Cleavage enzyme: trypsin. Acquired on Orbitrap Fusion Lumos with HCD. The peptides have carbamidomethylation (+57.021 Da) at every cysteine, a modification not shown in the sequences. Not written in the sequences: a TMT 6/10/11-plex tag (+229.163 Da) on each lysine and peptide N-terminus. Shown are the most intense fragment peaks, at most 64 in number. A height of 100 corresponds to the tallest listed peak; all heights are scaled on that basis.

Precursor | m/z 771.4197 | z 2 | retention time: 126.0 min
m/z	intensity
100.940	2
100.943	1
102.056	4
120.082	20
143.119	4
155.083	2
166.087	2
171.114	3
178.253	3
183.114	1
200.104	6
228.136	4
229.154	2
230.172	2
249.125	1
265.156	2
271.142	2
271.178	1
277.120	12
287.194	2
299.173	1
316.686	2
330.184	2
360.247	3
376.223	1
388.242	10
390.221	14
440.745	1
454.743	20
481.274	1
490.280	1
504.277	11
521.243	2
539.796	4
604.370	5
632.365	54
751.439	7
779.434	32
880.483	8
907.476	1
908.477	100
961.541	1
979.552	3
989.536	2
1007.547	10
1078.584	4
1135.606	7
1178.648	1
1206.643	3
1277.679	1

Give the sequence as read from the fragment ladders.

Given a precursor m/z of 771.4197 and a charge of 2+, the neutral mass equals 1540.825 Da.

In the b series, reading runs from the N-terminus and begins at a proton (1.007):
b1 287.194: +286.187 = G with the terminal +229.16
b2 388.242: +101.048 = T
b4 632.365: +244.123 = maybe F + P, or L/I + M; order not shown
b5 779.434: +147.069 = F
b6 908.477: +129.043 = E
b7 1007.547: +99.070 = V
b8 1078.584: +71.037 = A
b9 1135.606: +57.022 = G
b10 1206.643: +71.037 = A
b11 1277.679: +71.036 = A
Final b -> MH+ less water: 246.14 = maybe F + V; order not shown

The steps fix GT[244.123]FEVAGAA[246.14], where a mass stands for residues that they leave open.

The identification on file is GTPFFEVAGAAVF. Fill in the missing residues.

PF weighs 244.121, for the gap of 244.123.
VF weighs 246.137, for the gap of 246.14.
Calculated mass 1540.813 Da; observed 1540.825 Da.

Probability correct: 99%
Fragment annotation:
* 102.056 = imm E
* 120.082 = imm F
* 143.119 = int. VA-CO
* 166.087 = y1+
* 171.114 = int. VA
* 200.104 = int. AGA
* 228.136 = int. VAG
* 230.172 = intact tag
* 249.125 = int. FE-CO
* 265.156 = y2+
* 271.142 = int. AGAA
* 277.120 = int. FE
* 287.194 = b1+
* 299.173 = int. VAGA
* 360.247 = a2+
* 388.242 = b2+
* 521.243 = int. PFFE
* 604.370 = a4+
* 632.365 = b4+
* 751.439 = a5+
* 779.434 = b5+
* 880.483 = a6+
* 908.477 = b6+
* 979.552 = a7+
* 989.536 = b7-H2O+
* 1007.547 = b7+
* 1078.584 = b8+
* 1135.606 = b9+
* 1178.648 = a10+
* 1206.643 = b10+
* 1277.679 = b11+